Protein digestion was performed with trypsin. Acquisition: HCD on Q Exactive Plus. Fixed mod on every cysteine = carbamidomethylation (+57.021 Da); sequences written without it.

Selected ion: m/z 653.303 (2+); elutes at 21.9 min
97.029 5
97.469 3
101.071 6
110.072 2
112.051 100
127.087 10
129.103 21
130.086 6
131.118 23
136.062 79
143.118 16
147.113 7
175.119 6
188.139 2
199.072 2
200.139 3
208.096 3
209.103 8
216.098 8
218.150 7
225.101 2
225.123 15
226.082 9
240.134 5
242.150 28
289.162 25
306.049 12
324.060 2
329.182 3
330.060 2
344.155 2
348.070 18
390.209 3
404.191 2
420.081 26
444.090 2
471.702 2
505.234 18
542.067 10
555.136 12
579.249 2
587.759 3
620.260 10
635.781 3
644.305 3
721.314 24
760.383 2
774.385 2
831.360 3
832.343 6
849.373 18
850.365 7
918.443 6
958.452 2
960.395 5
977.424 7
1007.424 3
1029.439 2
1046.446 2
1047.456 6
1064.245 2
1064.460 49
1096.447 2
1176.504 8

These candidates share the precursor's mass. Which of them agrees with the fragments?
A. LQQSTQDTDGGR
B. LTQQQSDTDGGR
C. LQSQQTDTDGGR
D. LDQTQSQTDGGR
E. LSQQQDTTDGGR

Best fit: C

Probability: 0.99
Interpreted peaks: imm Q = 101.071 | y1+ = 175.119 | b2-NH3+ = 225.123 | b2+ = 242.150 | y3+ = 289.162 | b3+ = 329.182 | QSQ internal = 344.155 | y4+ = 404.191 | y5+ = 505.234 | y11-H2O++ = 587.759 | y6+ = 620.260 | precursor-H2O++ = 644.305 | y7+ = 721.314 | y8-H2O+ = 831.360 | y8-NH3+ = 832.343 | y8+ = 849.373 | y9-NH3+ = 960.395 | y9+ = 977.424 | y10-H2O+ = 1046.446 | y10+ = 1064.460